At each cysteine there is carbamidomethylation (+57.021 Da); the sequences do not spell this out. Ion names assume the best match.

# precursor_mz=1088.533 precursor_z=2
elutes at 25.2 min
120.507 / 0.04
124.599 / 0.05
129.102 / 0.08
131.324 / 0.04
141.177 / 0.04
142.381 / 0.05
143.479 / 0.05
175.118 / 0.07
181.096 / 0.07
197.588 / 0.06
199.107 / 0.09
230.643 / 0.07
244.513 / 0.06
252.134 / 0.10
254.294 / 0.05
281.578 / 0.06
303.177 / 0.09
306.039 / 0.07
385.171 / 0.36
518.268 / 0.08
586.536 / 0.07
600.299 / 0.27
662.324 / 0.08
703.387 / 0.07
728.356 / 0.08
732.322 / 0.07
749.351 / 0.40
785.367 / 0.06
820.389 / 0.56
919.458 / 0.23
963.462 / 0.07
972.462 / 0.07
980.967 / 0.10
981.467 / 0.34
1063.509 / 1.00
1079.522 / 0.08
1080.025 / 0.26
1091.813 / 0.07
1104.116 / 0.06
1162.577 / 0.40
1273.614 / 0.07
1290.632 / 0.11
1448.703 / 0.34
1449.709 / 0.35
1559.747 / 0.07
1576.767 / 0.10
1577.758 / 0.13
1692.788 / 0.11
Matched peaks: [(1063.509, "y(11)"), (820.389, "y(8)"), (749.351, "y(7)"), (1162.577, "y(12)"), (385.171, "internal-PTAD"), (1449.709, "y(15) isotope"), (1448.703, "y(15)"), (600.299, "b(6)"), (1080.025, "precursor-17^2"), (919.458, "y(9)"), (1577.758, "y(16) isotope"), (1290.632, "y(13)"), (1576.767, "y(16)"), (980.967, "y(20)^2"), (199.107, "b(2)-17"), (303.177, "y(2)"), (1079.522, "precursor-18^2"), (728.356, "b(7)"), (662.324, "y(6)"), (518.268, "y(4)"), (972.462, "y(20)-17^2"), (175.118, "y(1)"), (1559.747, "y(16)-17"), (732.322, "y(7)-17"), (1273.614, "y(13)-17")]
Shortlist:
- KSPTADQGTQVGSVASGSSQQR	high
Modifications: none
Elemental formula: C86H146N30O36
Calculated monoisotopic mass: 2175.0516 Da
Cleavages seen: 13 of 21
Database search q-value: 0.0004
Observed mass: 2175.051 Da
Residues whose order the peaks leave open: K1-S2, P3-D6, G8-T9, G12-S13, G17-S18, S19-Q20

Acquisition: Proteins were subjected to digestion with trypsin. Run on Orbitrap Fusion.